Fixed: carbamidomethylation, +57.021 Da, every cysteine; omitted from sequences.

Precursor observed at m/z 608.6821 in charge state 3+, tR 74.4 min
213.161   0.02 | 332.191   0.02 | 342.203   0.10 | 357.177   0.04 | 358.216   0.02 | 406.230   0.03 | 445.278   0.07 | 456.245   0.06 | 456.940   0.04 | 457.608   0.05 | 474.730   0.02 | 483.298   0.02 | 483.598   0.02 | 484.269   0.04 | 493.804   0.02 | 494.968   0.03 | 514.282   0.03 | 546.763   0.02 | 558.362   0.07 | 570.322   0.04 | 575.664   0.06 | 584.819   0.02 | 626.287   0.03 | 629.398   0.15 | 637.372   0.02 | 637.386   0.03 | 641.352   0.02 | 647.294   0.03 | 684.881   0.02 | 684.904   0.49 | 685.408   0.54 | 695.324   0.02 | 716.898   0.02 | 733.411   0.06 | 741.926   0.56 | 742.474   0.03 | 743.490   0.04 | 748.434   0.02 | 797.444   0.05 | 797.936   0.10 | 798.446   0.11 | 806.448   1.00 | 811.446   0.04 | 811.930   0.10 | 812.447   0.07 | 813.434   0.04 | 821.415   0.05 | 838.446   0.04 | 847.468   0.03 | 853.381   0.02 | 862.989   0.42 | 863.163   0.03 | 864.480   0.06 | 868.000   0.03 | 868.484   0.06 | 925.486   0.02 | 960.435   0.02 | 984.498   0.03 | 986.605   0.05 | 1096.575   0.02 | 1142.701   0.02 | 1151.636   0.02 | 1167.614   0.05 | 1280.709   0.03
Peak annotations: 806.448: y15 2+, 741.926: y14 2+, 685.408: y13 2+ iso1, 684.904: y13 2+, 862.989: y16 2+, 629.398: y7, 342.203: b3, 797.936: y15-NH3 2+, 445.278: y5, 558.362: y6, 575.664: y16 3+, 733.411: y14-NH3 2+, 456.245: b4, 821.415: b7-NH3, 986.605: y10, 797.444: y15-H2O 2+, 838.446: b7, 357.177: internal LEN, 332.191: y4, 213.161: b2, 493.804: y10 2+, 1142.701: y11, 358.216: internal PFL
Interpretation: VLENPERPFLAILGGAK
Confidence: 0.99
Modified residues: none | Formula: C84H138N22O23 | Calculated mass: 1823.0305 Da | Matched intensity: 73% | Stretches of unproven order: P5-E6, P8-L10, G14-K17

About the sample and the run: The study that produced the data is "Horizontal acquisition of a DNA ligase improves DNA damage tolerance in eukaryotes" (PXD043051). Sampled organism(s): Adineta vaga. Experimental condition: material: whole animal soluble protein extract. The peptides come from proteins digested with trypsin. Spectrometer: timsTOF Pro.